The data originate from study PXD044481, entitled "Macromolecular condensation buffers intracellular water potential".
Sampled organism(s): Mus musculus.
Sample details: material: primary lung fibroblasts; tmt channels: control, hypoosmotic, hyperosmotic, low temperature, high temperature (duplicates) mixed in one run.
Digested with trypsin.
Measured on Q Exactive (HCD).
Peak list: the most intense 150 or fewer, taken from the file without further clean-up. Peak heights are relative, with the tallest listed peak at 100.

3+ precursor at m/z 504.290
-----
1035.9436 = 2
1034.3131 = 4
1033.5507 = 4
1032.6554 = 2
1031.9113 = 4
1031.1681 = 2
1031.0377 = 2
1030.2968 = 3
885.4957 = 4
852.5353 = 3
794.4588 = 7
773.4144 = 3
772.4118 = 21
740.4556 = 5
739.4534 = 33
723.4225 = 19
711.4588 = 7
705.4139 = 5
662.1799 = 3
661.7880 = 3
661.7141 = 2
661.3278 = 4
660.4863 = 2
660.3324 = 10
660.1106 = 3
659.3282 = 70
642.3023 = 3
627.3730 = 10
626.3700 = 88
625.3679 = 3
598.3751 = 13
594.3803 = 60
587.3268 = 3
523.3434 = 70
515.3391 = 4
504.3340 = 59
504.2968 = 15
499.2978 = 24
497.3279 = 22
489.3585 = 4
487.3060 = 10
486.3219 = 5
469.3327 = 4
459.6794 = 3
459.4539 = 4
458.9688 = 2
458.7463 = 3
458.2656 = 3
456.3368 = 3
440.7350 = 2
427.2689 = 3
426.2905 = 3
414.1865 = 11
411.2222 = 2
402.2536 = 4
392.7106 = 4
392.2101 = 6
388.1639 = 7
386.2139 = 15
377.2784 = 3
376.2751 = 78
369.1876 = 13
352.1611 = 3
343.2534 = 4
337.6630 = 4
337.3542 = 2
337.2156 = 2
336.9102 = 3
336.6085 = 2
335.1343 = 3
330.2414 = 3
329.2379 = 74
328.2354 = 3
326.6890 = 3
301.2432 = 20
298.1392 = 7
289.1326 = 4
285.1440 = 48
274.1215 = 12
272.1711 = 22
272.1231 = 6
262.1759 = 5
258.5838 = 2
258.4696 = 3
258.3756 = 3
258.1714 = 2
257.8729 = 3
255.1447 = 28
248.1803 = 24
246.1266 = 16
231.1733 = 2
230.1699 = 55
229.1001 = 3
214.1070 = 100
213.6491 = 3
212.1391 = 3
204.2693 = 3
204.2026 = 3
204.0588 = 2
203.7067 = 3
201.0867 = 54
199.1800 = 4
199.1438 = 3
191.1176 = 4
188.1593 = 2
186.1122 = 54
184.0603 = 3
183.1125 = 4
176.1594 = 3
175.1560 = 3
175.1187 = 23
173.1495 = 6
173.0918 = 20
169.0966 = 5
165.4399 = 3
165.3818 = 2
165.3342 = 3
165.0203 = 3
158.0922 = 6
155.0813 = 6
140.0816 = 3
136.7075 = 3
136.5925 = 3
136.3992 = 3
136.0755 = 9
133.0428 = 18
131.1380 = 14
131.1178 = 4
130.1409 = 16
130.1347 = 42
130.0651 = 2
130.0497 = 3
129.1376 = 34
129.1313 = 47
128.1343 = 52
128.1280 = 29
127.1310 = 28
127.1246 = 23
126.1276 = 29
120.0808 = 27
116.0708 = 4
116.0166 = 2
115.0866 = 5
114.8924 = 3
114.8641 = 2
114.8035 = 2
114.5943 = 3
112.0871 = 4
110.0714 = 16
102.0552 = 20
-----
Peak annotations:
m/z 175.1187: y1
m/z 272.1711: y2
m/z 386.2139: y3
m/z 499.2978: y4
m/z 659.3282: y5
m/z 772.4118: y6
m/z 885.4957: y7
m/z 329.2379: b1
m/z 426.2905: b2
m/z 497.3279: b3
m/z 626.3700: b4
m/z 739.4534: b5
m/z 852.5353: b6
m/z 158.0922: y1-NH3
m/z 255.1447: y2-NH3
m/z 369.1876: y3-NH3
m/z 642.3023: y5-NH3
m/z 301.2432: a1
m/z 469.3327: a3
m/z 598.3751: a4
m/z 711.4588: a5
m/z 298.1392: PAE internal
m/z 388.1639: C(+57.02)LN internal
m/z 411.2222: PAEL internal
m/z 102.0552: imm E
m/z 112.0871: imm R-NH3
m/z 133.0428: imm C(cam)
m/z 230.1699: cleaved tag
m/z 126.1276: reporter
m/z 127.1246: reporter
m/z 127.1310: reporter
m/z 128.1280: reporter
m/z 128.1343: reporter
m/z 129.1313: reporter
m/z 129.1376: reporter
m/z 130.1347: reporter
m/z 130.1409: reporter
m/z 131.1380: reporter
m/z 231.1733: cleaved tag isotope
m/z 330.2414: b1 isotope
m/z 627.3730: b4 isotope
m/z 660.3324: y5 isotope
m/z 740.4556: b5 isotope
m/z 773.4144: y6 isotope
Top candidate: (+229.16)-VPAELIC(+57.02)LNPR
Reliability: high
Not ruled out: none found
Chemical formula: C64[13C]4H116N17[15N]O18S
Theoretical neutral mass: 1509.8540 Da
Explained intensity: 49%
From protein: WD repeat-containing protein 46 (Wdr46, Q9Z0H1)
Location: 508-518
Taxon: Mus musculus
Observed mass: 1509.848 Da